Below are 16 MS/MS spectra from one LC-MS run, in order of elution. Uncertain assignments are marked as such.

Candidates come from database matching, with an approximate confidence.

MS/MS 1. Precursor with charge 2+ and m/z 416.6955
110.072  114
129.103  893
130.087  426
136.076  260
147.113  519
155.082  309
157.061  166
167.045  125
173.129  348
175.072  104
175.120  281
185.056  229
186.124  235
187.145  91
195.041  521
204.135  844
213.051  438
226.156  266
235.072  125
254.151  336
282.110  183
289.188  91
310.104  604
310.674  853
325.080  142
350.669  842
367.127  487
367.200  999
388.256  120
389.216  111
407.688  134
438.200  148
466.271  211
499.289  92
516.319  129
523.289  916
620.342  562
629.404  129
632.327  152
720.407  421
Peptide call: DN(-17.03)PGVYGK
Estimated confidence: 0.75
Explained peaks:
110.072  114 <?>
129.103  893 <y1-H2O>
130.087  426 <y1-NH3>
136.076  260 <imm(Y)>
147.113  519 <y1>
155.082  309 <int. PG>
157.061  166 <?>
167.045  125 <?>
173.129  348 <?>
175.072  104 <?>
175.120  281 <?>
185.056  229 <a2>
186.124  235 <y2-H2O>
187.145  91 <?>
195.041  521 <b2-H2O>
204.135  844 <y2>
213.051  438 <b2>
226.156  266 <?>
235.072  125 <?>
254.151  336 <int. PGV>
282.110  183 <a3>
289.188  91 <?>
310.104  604 <b3>
310.674  853 <y6^2+>
325.080  142 <?>
350.669  842 <y7-NH3^2+>
367.127  487 <b4>
367.200  999 <y3>
388.256  120 <?>
389.216  111 <?>
407.688  134 <p-H2O^2+>
438.200  148 <?>
466.271  211 <y4>
499.289  92 <?>
516.319  129 <?>
523.289  916 <y5>
620.342  562 <y6>
629.404  129 <?>
632.327  152 <?>
720.407  421 <?>

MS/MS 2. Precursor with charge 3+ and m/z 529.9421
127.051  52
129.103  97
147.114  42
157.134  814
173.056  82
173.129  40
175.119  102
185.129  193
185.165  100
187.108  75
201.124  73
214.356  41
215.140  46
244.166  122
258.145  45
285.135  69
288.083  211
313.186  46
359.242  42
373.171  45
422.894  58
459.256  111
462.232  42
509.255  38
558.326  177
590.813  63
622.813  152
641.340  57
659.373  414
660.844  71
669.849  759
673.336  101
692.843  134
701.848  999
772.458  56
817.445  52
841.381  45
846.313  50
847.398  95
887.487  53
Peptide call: AIGTGNRPM(+15.99)GAGEALR selected as M+1
Estimated confidence: 0.80
Explained peaks:
127.051  52 <?>
129.103  97 <?>
147.114  42 <?>
157.134  814 <a2>
173.056  82 <?>
173.129  40 <?>
175.119  102 <y1>
185.129  193 <b2>
185.165  100 <?>
187.108  75 <?>
201.124  73 <?>
214.356  41 <?>
215.140  46 <?>
244.166  122 <?>
258.145  45 <?>
285.135  69 <?>
288.083  211 <?>
313.186  46 <?>
359.242  42 <y3>
373.171  45 <?>
422.894  58 <?>
459.256  111 <?>
462.232  42 <?>
509.255  38 <?>
558.326  177 <?>
590.813  63 <y12-CH4SO^2+>
622.813  152 <y12^2+>
641.340  57 <y13-CH4SO^2+>
659.373  414 <?>
660.844  71 <?>
669.849  759 <y14-CH4SO^2+>
673.336  101 <y13^2+>
692.843  134 <y14-H2O^2+>
701.848  999 <y14^2+>
772.458  56 <?>
817.445  52 <?>
841.381  45 <?>
846.313  50 <?>
847.398  95 <?>
887.487  53 <?>

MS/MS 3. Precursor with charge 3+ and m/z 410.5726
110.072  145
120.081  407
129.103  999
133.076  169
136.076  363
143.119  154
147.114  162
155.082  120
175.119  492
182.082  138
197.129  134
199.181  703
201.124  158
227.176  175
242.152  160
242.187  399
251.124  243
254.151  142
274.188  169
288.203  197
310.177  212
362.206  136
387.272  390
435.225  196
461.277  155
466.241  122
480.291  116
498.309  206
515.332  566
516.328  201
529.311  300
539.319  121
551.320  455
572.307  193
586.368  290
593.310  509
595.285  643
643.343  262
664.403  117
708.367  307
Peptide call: KLDSQAAQLVR selected as M+1
Estimated confidence: 0.99
Modified residues: none
Calculated monoisotopic mass: 1227.6935 Da
Intensity explained: 27%
Cleavages seen: 7 of 10
Explained peaks:
110.072  145 <?>
120.081  407 <?>
129.103  999 <?>
133.076  169 <?>
136.076  363 <?>
143.119  154 <?>
147.114  162 <?>
155.082  120 <?>
175.119  492 <y1>
182.082  138 <?>
197.129  134 <?>
199.181  703 <?>
201.124  158 <?>
227.176  175 <?>
242.152  160 <?>
242.187  399 <b2>
251.124  243 <?>
254.151  142 <?>
274.188  169 <y2>
288.203  197 <?>
310.177  212 <?>
362.206  136 <?>
387.272  390 <y3>
435.225  196 <?>
461.277  155 <?>
466.241  122 <?>
480.291  116 <?>
498.309  206 <y4-NH3>
515.332  566 <y4>
516.328  201 <?>
529.311  300 <?>
539.319  121 <?>
551.320  455 <?>
572.307  193 <b5>
586.368  290 <y5>
593.310  509 <?>
595.285  643 <?>
643.343  262 <b6>
664.403  117 <?>
708.367  307 <?>

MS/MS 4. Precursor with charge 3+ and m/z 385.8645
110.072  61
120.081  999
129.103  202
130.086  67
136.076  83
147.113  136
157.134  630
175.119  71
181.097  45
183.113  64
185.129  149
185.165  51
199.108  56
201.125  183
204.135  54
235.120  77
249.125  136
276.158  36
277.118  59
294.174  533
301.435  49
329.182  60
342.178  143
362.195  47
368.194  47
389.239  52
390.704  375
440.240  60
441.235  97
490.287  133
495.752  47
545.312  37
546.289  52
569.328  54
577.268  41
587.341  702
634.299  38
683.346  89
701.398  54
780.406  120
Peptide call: FEVPHE(+57.02)NVK
Estimated confidence: 0.65
Not ruled out: FEVPH(+57.02)ENVK - 0.05
The site of the modification is ambiguous.
Explained peaks, taking the likeliest candidate:
110.072  61 <imm(H)>
120.081  999 <imm(F)>
129.103  202 <y1-H2O>
130.086  67 <y1-NH3>
136.076  83 <?>
147.113  136 <y1>
157.134  630 <?>
175.119  71 <?>
181.097  45 <?>
183.113  64 <?>
185.129  149 <?>
185.165  51 <?>
199.108  56 <?>
201.125  183 <?>
204.135  54 <?>
235.120  77 <?>
249.125  136 <a2>
276.158  36 <?>
277.118  59 <b2>
294.174  533 <?>
301.435  49 <?>
329.182  60 <?>
342.178  143 <y5^2+>
362.195  47 <?>
368.194  47 <?>
389.239  52 <?>
390.704  375 <y6^2+>
440.240  60 <y7^2+>
441.235  97 <?>
490.287  133 <?>
495.752  47 <y8-H2O^2+>
545.312  37 <?>
546.289  52 <y4>
569.328  54 <?>
577.268  41 <?>
587.341  702 <?>
634.299  38 <int. PHE(+57.02)NV>
683.346  89 <y5>
701.398  54 <?>
780.406  120 <y6>

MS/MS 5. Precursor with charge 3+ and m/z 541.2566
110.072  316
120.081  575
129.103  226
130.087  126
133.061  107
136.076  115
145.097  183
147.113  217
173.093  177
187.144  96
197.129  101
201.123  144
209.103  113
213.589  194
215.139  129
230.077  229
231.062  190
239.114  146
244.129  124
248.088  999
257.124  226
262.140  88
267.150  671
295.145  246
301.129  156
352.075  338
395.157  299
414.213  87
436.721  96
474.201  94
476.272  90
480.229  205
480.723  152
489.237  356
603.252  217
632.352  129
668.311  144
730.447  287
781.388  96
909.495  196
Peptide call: IHHELNQFC(+57.02)SVHT
Estimated confidence: 0.70
Explained peaks:
110.072  316 <imm(H)>
120.081  575 <imm(F)>
129.103  226 <?>
130.087  126 <?>
133.061  107 <?>
136.076  115 <?>
145.097  183 <?>
147.113  217 <?>
173.093  177 <?>
187.144  96 <?>
197.129  101 <?>
201.123  144 <?>
209.103  113 <?>
213.589  194 <?>
215.139  129 <?>
230.077  229 <?>
231.062  190 <?>
239.114  146 <y2-H2O>
244.129  124 <?>
248.088  999 <?>
257.124  226 <y2>
262.140  88 <?>
267.150  671 <?>
295.145  246 <?>
301.129  156 <?>
352.075  338 <?>
395.157  299 <?>
414.213  87 <?>
436.721  96 <b7^2+>
474.201  94 <?>
476.272  90 <?>
480.229  205 <?>
480.723  152 <?>
489.237  356 <?>
603.252  217 <y5>
632.352  129 <?>
668.311  144 <?>
730.447  287 <?>
781.388  96 <?>
909.495  196 <?>

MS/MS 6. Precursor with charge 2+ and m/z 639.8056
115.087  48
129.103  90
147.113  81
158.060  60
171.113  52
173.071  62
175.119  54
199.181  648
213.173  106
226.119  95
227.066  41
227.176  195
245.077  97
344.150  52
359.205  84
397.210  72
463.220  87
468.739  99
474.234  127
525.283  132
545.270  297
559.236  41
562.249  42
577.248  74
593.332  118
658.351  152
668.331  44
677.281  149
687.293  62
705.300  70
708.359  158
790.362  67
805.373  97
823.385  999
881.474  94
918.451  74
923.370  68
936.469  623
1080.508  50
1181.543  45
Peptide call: PTC(+57.02)EETMLAVK
Estimated confidence: 0.65
Explained peaks:
115.087  48 <?>
129.103  90 <y1-H2O>
147.113  81 <y1>
158.060  60 <?>
171.113  52 <a2>
173.071  62 <?>
175.119  54 <?>
199.181  648 <?>
213.173  106 <?>
226.119  95 <?>
227.066  41 <?>
227.176  195 <?>
245.077  97 <?>
344.150  52 <?>
359.205  84 <?>
397.210  72 <?>
463.220  87 <?>
468.739  99 <?>
474.234  127 <?>
525.283  132 <?>
545.270  297 <?>
559.236  41 <?>
562.249  42 <?>
577.248  74 <?>
593.332  118 <?>
658.351  152 <?>
668.331  44 <?>
677.281  149 <?>
687.293  62 <?>
705.300  70 <?>
708.359  158 <?>
790.362  67 <?>
805.373  97 <?>
823.385  999 <?>
881.474  94 <?>
918.451  74 <?>
923.370  68 <?>
936.469  623 <?>
1080.508  50 <y9>
1181.543  45 <y10>

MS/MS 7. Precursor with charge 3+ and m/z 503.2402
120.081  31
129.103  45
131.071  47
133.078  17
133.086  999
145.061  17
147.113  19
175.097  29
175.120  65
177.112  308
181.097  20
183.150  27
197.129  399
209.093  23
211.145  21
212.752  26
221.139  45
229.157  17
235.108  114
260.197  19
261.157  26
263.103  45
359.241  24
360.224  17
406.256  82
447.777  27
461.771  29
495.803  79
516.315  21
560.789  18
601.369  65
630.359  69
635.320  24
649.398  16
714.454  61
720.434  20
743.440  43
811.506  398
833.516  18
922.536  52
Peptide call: SGNEN(+0.98)ELKDMITR
Estimated confidence: 0.40
Explained peaks:
120.081  31 <?>
129.103  45 <?>
131.071  47 <?>
133.078  17 <?>
133.086  999 <?>
145.061  17 <b2>
147.113  19 <?>
175.097  29 <?>
175.120  65 <y1>
177.112  308 <?>
181.097  20 <?>
183.150  27 <?>
197.129  399 <?>
209.093  23 <?>
211.145  21 <?>
212.752  26 <?>
221.139  45 <?>
229.157  17 <?>
235.108  114 <?>
260.197  19 <?>
261.157  26 <?>
263.103  45 <?>
359.241  24 <?>
360.224  17 <?>
406.256  82 <?>
447.777  27 <?>
461.771  29 <?>
495.803  79 <?>
516.315  21 <?>
560.789  18 <y9^2+>
601.369  65 <?>
630.359  69 <?>
635.320  24 <y5>
649.398  16 <?>
714.454  61 <?>
720.434  20 <?>
743.440  43 <?>
811.506  398 <?>
833.516  18 <?>
922.536  52 <?>

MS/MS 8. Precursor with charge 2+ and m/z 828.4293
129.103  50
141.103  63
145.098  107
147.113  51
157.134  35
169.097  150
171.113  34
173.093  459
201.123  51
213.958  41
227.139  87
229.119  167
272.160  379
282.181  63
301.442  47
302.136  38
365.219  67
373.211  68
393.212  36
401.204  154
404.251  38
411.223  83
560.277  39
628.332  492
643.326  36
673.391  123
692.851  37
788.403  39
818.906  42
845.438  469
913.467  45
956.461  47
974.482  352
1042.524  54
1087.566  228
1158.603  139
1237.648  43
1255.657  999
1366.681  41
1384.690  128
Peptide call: TAVEPALEGS(+27.99)PTAGSLK
Estimated confidence: 0.90
Modified residues: formylation on S10
Calculated monoisotopic mass: 1654.8414 Da
Intensity explained: 88%
Cleavages seen: 10 of 16
Protein match: Apolipoprotein A-II (apoa2, B3DFP9)
Explained peaks:
129.103  50 <y1-H2O>
141.103  63 <int. PA-CO>
145.098  107 <a2>
147.113  51 <y1>
157.134  35 <?>
169.097  150 <int. PA>
171.113  34 <int. AV>
173.093  459 <b2>
201.123  51 <int. SL>
213.958  41 <?>
227.139  87 <?>
229.119  167 <int. VE>
272.160  379 <b3>
282.181  63 <int. PAL>
301.442  47 <?>
302.136  38 <?>
365.219  67 <?>
373.211  68 <a4>
393.212  36 <?>
401.204  154 <b4>
404.251  38 <y4>
411.223  83 <int. EPAL>
560.277  39 <?>
628.332  492 <y13^2+>
643.326  36 <?>
673.391  123 <y7>
692.851  37 <y14^2+>
788.403  39 <?>
818.906  42 <?>
845.438  469 <y9>
913.467  45 <?>
956.461  47 <?>
974.482  352 <y10>
1042.524  54 <?>
1087.566  228 <y11>
1158.603  139 <y12>
1237.648  43 <y13-H2O>
1255.657  999 <y13>
1366.681  41 <y14-H2O>
1384.690  128 <y14>

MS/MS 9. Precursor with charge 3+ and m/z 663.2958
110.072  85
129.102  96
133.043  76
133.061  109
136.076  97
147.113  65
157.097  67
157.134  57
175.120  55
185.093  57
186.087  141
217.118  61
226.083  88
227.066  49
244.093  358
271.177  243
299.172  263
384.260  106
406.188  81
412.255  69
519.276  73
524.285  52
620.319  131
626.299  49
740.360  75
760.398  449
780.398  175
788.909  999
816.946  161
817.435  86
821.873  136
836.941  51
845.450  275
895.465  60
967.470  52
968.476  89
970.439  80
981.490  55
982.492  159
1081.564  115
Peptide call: SPC(+57.02)YIDKDC(+57.02)DLTIAC(+57.02)R selected as M+1
Estimated confidence: 0.90
Modified residues: carbamidomethylation on C3, carbamidomethylation on C9 and carbamidomethylation on C15
Calculated monoisotopic mass: 1985.8645 Da
Intensity explained: 16%
Cleavages seen: 8 of 15
Protein match: Aldehyde dehydrogenase family 3 member A2b isoform X1 (aldh3a2b, A0AC58I8M7)
Explained peaks:
110.072  85 <?>
129.102  96 <?>
133.043  76 <imm(C(cam))>
133.061  109 <?>
136.076  97 <imm(Y)>
147.113  65 <?>
157.097  67 <a2>
157.134  57 <?>
175.120  55 <y1>
185.093  57 <b2>
186.087  141 <?>
217.118  61 <?>
226.083  88 <?>
227.066  49 <?>
244.093  358 <?>
271.177  243 <?>
299.172  263 <?>
384.260  106 <?>
406.188  81 <y3>
412.255  69 <?>
519.276  73 <y4>
524.285  52 <?>
620.319  131 <y5>
626.299  49 <y10^2+>
740.360  75 <y12^2+>
760.398  449 <?>
780.398  175 <?>
788.909  999 <?>
816.946  161 <?>
817.435  86 <?>
821.873  136 <y13^2+>
836.941  51 <?>
845.450  275 <?>
895.465  60 <?>
967.470  52 <?>
968.476  89 <?>
970.439  80 <?>
981.490  55 <?>
982.492  159 <?>
1081.564  115 <?>

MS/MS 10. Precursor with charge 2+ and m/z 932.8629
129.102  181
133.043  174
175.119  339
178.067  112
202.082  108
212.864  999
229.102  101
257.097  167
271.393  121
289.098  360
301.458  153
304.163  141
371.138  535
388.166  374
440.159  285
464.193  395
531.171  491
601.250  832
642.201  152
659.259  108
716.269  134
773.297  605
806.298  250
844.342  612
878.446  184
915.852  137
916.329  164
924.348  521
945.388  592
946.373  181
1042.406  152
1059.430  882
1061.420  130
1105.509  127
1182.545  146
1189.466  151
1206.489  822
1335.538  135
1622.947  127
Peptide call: C(+39.99)LNC(+57.02)QFNTAGDHC(+57.02)ER
Estimated confidence: 0.75
Explained peaks:
129.102  181 <?>
133.043  174 <imm(C(cam))>
175.119  339 <y1>
178.067  112 <?>
202.082  108 <?>
212.864  999 <?>
229.102  101 <a2>
257.097  167 <b2>
271.393  121 <?>
289.098  360 <int. C(+57.02)Q>
301.458  153 <?>
304.163  141 <y2>
371.138  535 <b3>
388.166  374 <int. LNC(+57.02)>
440.159  285 <?>
464.193  395 <y3>
531.171  491 <b4>
601.250  832 <y4>
642.201  152 <b5-NH3>
659.259  108 <y11-NH3^2+>
716.269  134 <y5>
773.297  605 <y6>
806.298  250 <b6>
844.342  612 <y7>
878.446  184 <?>
915.852  137 <?>
916.329  164 <?>
924.348  521 <p-NH3^2+>
945.388  592 <y8>
946.373  181 <?>
1042.406  152 <y9-NH3>
1059.430  882 <y9>
1061.420  130 <?>
1105.509  127 <?>
1182.545  146 <?>
1189.466  151 <y10-NH3>
1206.489  822 <y10>
1335.538  135 <?>
1622.947  127 <?>

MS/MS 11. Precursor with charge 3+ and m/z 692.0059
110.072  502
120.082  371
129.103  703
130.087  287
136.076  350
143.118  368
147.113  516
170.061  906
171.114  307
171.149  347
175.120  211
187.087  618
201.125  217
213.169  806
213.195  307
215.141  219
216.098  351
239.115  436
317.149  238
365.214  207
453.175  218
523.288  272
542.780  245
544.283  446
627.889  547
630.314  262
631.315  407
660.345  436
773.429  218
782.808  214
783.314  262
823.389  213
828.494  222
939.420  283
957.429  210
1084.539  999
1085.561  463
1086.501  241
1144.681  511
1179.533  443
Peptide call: SQTLHFDGAESQIHAGFTK
Estimated confidence: 0.90
Modified residues: none
Calculated monoisotopic mass: 2072.9916 Da
Intensity explained: 30%
Cleavages seen: 8 of 18
Protein match: Serpin B6 (serpinb1l3, Q7T309)
Explained peaks:
110.072  502 <imm(H)>
120.082  371 <imm(F)>
129.103  703 <y1-H2O>
130.087  287 <y1-NH3>
136.076  350 <?>
143.118  368 <?>
147.113  516 <y1>
170.061  906 <?>
171.114  307 <?>
171.149  347 <?>
175.120  211 <?>
187.087  618 <?>
201.125  217 <?>
213.169  806 <?>
213.195  307 <?>
215.141  219 <?>
216.098  351 <b2>
239.115  436 <?>
317.149  238 <b3>
365.214  207 <?>
453.175  218 <?>
523.288  272 <y5>
542.780  245 <?>
544.283  446 <?>
627.889  547 <?>
630.314  262 <?>
631.315  407 <?>
660.345  436 <y6>
773.429  218 <y7>
782.808  214 <?>
783.314  262 <?>
823.389  213 <?>
828.494  222 <?>
939.420  283 <b9-H2O>
957.429  210 <b9>
1084.539  999 <?>
1085.561  463 <?>
1086.501  241 <b10>
1144.681  511 <?>
1179.533  443 <?>

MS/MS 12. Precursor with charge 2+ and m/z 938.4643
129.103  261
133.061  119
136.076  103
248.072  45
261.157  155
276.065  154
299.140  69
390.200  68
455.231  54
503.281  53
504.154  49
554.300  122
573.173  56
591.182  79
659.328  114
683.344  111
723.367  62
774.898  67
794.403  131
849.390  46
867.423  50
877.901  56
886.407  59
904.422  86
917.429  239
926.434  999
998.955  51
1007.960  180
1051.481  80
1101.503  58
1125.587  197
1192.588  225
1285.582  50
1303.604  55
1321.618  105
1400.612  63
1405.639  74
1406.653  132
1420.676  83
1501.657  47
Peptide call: YYKVEPLDFTGTDAQK selected as M+1
Estimated confidence: 0.90
Modified residues: none
Calculated monoisotopic mass: 1873.9098 Da
Intensity explained: 25%
Cleavages seen: 5 of 15
Protein match: Beta-hexosaminidase (hexb, A2BHD8)
Explained peaks:
129.103  261 <y1-H2O>
133.061  119 <?>
136.076  103 <imm(Y)>
248.072  45 <?>
261.157  155 <?>
276.065  154 <?>
299.140  69 <a2>
390.200  68 <?>
455.231  54 <b3>
503.281  53 <?>
504.154  49 <?>
554.300  122 <b4>
573.173  56 <?>
591.182  79 <?>
659.328  114 <?>
683.344  111 <b5>
723.367  62 <?>
774.898  67 <y14^2+>
794.403  131 <?>
849.390  46 <?>
867.423  50 <y8>
877.901  56 <?>
886.407  59 <?>
904.422  86 <?>
917.429  239 <?>
926.434  999 <?>
998.955  51 <?>
1007.960  180 <?>
1051.481  80 <?>
1101.503  58 <?>
1125.587  197 <?>
1192.588  225 <y11>
1285.582  50 <?>
1303.604  55 <y12-H2O>
1321.618  105 <y12>
1400.612  63 <?>
1405.639  74 <?>
1406.653  132 <?>
1420.676  83 <?>
1501.657  47 <?>

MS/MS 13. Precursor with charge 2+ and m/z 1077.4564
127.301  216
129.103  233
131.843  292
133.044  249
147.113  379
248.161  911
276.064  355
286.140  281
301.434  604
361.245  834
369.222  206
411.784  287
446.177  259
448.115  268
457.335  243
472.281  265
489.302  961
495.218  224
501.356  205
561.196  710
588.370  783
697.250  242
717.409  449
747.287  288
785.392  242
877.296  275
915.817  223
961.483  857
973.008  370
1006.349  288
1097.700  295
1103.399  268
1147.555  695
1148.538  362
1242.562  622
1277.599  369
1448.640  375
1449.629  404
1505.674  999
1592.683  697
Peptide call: IGDC(+57.02)DSGGDEWDEEVQLTK selected as M+1
Estimated confidence: 0.99
Modified residues: carbamidomethylation on C4
Calculated monoisotopic mass: 2151.8903 Da
Intensity explained: 65%
Cleavages seen: 14 of 18
Protein match: Serine/threonine-protein phosphatase CPPED1 (cpped1, Q5U3W0)
Explained peaks:
127.301  216 <?>
129.103  233 <y1-H2O>
131.843  292 <?>
133.044  249 <imm(C(cam))>
147.113  379 <y1>
248.161  911 <y2>
276.064  355 <int. DC(+57.02)>
286.140  281 <b3>
301.434  604 <?>
361.245  834 <y3>
369.222  206 <?>
411.784  287 <?>
446.177  259 <b4>
448.115  268 <int. GDC(+57.02)D>
457.335  243 <?>
472.281  265 <y4-NH3>
489.302  961 <y4>
495.218  224 <?>
501.356  205 <?>
561.196  710 <b5>
588.370  783 <y5>
697.250  242 <?>
717.409  449 <y6>
747.287  288 <?>
785.392  242 <?>
877.296  275 <b9>
915.817  223 <?>
961.483  857 <y8>
973.008  370 <?>
1006.349  288 <b10>
1097.700  295 <?>
1103.399  268 <?>
1147.555  695 <y9>
1148.538  362 <?>
1242.562  622 <?>
1277.599  369 <?>
1448.640  375 <y12>
1449.629  404 <?>
1505.674  999 <y13>
1592.683  697 <y14>

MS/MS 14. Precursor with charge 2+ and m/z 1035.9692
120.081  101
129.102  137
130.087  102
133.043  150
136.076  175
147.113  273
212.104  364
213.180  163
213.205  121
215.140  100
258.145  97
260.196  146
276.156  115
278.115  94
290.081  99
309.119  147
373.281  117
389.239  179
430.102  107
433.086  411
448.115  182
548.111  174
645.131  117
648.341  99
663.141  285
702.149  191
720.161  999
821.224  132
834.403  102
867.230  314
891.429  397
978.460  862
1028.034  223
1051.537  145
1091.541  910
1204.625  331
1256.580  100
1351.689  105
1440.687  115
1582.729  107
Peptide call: NPNYDSW(+31.99)DLDSDIMLIK
Estimated confidence: 0.20
Not ruled out: NPNYDSWDLDSDIM(+31.99)LIK - 0.15
The site of the modification is ambiguous.
Explained peaks, taking the likeliest candidate:
120.081  101 <?>
129.102  137 <y1-H2O>
130.087  102 <y1-NH3>
133.043  150 <?>
136.076  175 <imm(Y)>
147.113  273 <y1>
212.104  364 <b2>
213.180  163 <?>
213.205  121 <?>
215.140  100 <?>
258.145  97 <?>
260.196  146 <y2>
276.156  115 <?>
278.115  94 <?>
290.081  99 <?>
309.119  147 <b3-NH3>
373.281  117 <y3>
389.239  179 <?>
430.102  107 <?>
433.086  411 <?>
448.115  182 <?>
548.111  174 <?>
645.131  117 <?>
648.341  99 <?>
663.141  285 <?>
702.149  191 <?>
720.161  999 <?>
821.224  132 <?>
834.403  102 <?>
867.230  314 <?>
891.429  397 <?>
978.460  862 <?>
1028.034  223 <?>
1051.537  145 <?>
1091.541  910 <?>
1204.625  331 <?>
1256.580  100 <?>
1351.689  105 <?>
1440.687  115 <?>
1582.729  107 <y13>

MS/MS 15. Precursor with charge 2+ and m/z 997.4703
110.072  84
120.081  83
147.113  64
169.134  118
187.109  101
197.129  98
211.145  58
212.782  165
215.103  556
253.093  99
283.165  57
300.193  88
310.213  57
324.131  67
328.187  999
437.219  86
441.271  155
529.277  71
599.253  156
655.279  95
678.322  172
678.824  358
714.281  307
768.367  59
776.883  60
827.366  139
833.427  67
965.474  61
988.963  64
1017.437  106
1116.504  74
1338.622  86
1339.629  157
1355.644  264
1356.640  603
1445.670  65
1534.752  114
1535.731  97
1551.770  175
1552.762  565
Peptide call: HDALW(+31.99)IDM(+15.99)NEISNFIK
Estimated confidence: 0.40
Explained peaks:
110.072  84 <imm(H)>
120.081  83 <imm(F)>
147.113  64 <y1>
169.134  118 <?>
187.109  101 <?>
197.129  98 <?>
211.145  58 <?>
212.782  165 <?>
215.103  556 <?>
253.093  99 <b2>
283.165  57 <?>
300.193  88 <?>
310.213  57 <?>
324.131  67 <b3>
328.187  999 <?>
437.219  86 <b4>
441.271  155 <?>
529.277  71 <?>
599.253  156 <?>
655.279  95 <b5>
678.322  172 <?>
678.824  358 <?>
714.281  307 <?>
768.367  59 <b6>
776.883  60 <?>
827.366  139 <?>
833.427  67 <?>
965.474  61 <p-CH4SO^2+>
988.963  64 <p-NH3^2+>
1017.437  106 <?>
1116.504  74 <?>
1338.622  86 <?>
1339.629  157 <?>
1355.644  264 <?>
1356.640  603 <?>
1445.670  65 <?>
1534.752  114 <?>
1535.731  97 <?>
1551.770  175 <?>
1552.762  565 <?>

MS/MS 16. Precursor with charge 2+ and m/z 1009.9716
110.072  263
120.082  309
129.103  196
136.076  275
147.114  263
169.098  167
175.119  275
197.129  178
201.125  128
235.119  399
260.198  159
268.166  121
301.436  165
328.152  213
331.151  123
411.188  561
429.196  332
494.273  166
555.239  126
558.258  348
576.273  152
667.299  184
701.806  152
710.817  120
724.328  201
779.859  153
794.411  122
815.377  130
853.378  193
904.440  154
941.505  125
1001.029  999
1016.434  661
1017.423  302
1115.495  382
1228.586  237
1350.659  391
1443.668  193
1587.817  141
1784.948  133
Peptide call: (+27.99)-GLETFSQLVYEDDYGVR
Estimated confidence: 0.85
Modified residues: formylation on the N-terminus
Calculated monoisotopic mass: 2017.9269 Da
Intensity explained: 47%
Cleavages seen: 10 of 16
Protein match: Beta-hexosaminidase (hexb, A0A8M2BJ34)
Explained peaks:
110.072  263 <?>
120.082  309 <imm(F)>
129.103  196 <?>
136.076  275 <imm(Y)>
147.114  263 <?>
169.098  167 <?>
175.119  275 <y1>
197.129  178 <?>
201.125  128 <?>
235.119  399 <?>
260.198  159 <?>
268.166  121 <?>
301.436  165 <?>
328.152  213 <b3>
331.151  123 <?>
411.188  561 <b4-H2O>
429.196  332 <b4>
494.273  166 <y4>
555.239  126 <?>
558.258  348 <y9^2+>
576.273  152 <b5>
667.299  184 <?>
701.806  152 <?>
710.817  120 <?>
724.328  201 <y6>
779.859  153 <?>
794.411  122 <?>
815.377  130 <?>
853.378  193 <y7>
904.440  154 <b8>
941.505  125 <?>
1001.029  999 <?>
1016.434  661 <y8>
1017.423  302 <?>
1115.495  382 <y9>
1228.586  237 <y10>
1350.659  391 <?>
1443.668  193 <y12>
1587.817  141 <?>
1784.948  133 <?>

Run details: Species: Danio rerio. Sample conditions: material: gastrointestinal tract. The protein sample was treated with trypsin for digestion. The mass spectrometer used was Q Exactive HF, with HCD as the fragmentation method.